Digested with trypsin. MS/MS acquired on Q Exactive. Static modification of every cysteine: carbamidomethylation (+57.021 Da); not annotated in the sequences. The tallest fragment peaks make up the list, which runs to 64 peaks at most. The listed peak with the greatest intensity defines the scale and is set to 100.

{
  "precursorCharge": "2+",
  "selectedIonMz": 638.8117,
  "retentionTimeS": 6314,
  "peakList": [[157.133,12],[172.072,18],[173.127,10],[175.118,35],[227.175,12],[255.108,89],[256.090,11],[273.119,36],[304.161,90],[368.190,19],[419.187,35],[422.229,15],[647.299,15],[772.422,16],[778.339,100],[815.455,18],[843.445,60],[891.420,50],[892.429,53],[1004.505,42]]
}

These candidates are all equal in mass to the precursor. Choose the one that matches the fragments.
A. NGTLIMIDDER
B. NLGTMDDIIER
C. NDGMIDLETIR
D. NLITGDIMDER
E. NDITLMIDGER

A; NGTLIMIDDER.

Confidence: near certain
Matched peaks: 172.072 b2, 175.118 y1, 227.175 int. LI, 255.108 b3-H2O, 256.090 b3-NH3, 273.119 b3, 304.161 y2, 368.190 b4-H2O, 419.187 y3, 647.299 y5, 778.339 y6, 891.420 y7, 892.429 y7 13C, 1004.505 y8